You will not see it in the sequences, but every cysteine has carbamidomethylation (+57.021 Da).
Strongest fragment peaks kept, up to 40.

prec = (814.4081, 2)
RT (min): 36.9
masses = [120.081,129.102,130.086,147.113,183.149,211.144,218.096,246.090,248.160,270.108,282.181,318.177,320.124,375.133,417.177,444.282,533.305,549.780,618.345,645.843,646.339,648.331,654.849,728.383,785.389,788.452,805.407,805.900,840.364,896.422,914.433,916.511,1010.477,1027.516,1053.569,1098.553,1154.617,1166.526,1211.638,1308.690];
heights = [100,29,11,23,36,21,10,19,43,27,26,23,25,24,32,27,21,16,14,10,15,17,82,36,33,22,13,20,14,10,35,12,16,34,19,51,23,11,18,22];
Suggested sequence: GDFPIALEHDSKGNK, very high
Formula: C71H110N20O24
Precursor mass error: +0.9 ppm
Matched intensity: 73%
Bond coverage: 11 of 14
Protein match: Parkin coregulated gene protein (PACRG, Q96M98)
Taxon: Homo sapiens
Neutral mass: 1626.802 Da
Residues whose order the peaks leave open: G1-D2, S11-K12, G13-N14
Annotated peaks:
  147.11 y1
  318.18 y3
  533.31 y5
  648.33 y6
  785.39 y7
  914.43 y8
  1027.52 y9
  1098.55 y10
  549.78 y10^2
  1211.64 y11
  1308.69 y12
  654.85 y12^2
  728.38 y13^2
  320.12 b3
  417.18 b4
  129.10 y1-H2O
  130.09 y1-NH3
  896.42 y8-H2O
  645.84 y12-H2O^2
  646.34 y12-NH3^2
  805.41 p-H2O^2
  805.90 p-NH3^2
  183.15 PI-CO internal
  211.14 PI internal
  282.18 PIA internal
  120.08 immonium F

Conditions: Sample origin: Homo sapiens. Recorded for this sample: material: ejaculated spermatozoa. The protease here was trypsin. Acquired with HCD fragmentation.